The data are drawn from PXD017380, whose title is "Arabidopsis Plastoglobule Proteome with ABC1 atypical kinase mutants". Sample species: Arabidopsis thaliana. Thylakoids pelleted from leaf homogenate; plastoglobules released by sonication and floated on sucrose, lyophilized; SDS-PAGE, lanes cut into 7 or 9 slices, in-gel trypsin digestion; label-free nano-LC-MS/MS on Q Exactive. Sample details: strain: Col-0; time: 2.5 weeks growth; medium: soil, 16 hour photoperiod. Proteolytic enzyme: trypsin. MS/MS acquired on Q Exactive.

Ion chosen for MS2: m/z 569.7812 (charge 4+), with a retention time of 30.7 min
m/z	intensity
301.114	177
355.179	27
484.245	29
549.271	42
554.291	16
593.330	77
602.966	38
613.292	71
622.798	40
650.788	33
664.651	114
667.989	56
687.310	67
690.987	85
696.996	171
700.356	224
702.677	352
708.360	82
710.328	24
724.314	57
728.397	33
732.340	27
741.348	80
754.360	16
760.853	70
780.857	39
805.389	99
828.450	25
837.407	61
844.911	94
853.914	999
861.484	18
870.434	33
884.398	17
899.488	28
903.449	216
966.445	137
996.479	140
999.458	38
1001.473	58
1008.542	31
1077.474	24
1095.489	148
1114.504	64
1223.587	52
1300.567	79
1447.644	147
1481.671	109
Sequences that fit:
1. AVNGEVPKEEKEEEDGEFIK (secure, 99%)
Modified residues: none
Elemental formula: C98H154N24O38
Calculated monoisotopic mass: 2275.0856 Da
Mass error: +4.4 ppm
Explained intensity: 63%
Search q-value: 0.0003
Measured neutral mass: 2275.096 Da
Residues whose order the peaks leave open: A1-V2, G4-E5, G16-K20
Peak assignments: [(853.914, "y(14)++"), (702.677, "y(18)+++"), (903.449, "y(15)++"), (301.114, "internal NGE"), (1095.489, "y(9)"), (996.479, "y(17)++"), (966.445, "y(8)"), (664.651, "y(17)+++"), (1481.671, "y(12)"), (805.389, "y(13)++"), (844.911, "y(14)-H2O++"), (708.360, "y(6)"), (593.330, "y(5)"), (837.407, "y(7)"), (1223.587, "y(10)"), (484.245, "internal PKEE"), (732.340, "y(12)-H2O++"), (1077.474, "y(9)-H2O")]